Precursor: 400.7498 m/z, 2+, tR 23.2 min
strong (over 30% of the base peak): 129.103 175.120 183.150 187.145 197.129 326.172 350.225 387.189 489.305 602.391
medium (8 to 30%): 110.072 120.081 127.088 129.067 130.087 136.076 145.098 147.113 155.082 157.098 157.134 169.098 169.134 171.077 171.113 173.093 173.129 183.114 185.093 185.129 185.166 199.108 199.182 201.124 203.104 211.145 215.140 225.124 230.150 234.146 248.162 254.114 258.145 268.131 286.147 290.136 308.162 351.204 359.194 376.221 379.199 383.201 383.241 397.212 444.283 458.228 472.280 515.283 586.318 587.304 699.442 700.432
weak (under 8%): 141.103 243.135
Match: TPLIQTK
ID confidence: near certain
Mods: none | Error: +5.9 ppm | Matched intensity: 34% | Cleavages seen: 6 of 6 | Organism: Homo sapiens | Neutral mass: 799.485 Da | Order not shown by the fragments: none
Fragment annotation: y1-H2O (129.103), y1-NH3 (130.087), y1 (147.113), a2 (171.113), b2 (199.108), y2-H2O (230.150), y2 (248.162), y6 2+ (350.225), y3-NH3 (359.194), y3 (376.221), y4-NH3 (472.280), y4 (489.305), y5 (602.391), y6 (699.442)

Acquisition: organism=Homo sapiens. Proteins were subjected to digestion with trypsin. Note that the data were acquired on Q Exactive with HCD fragmentation.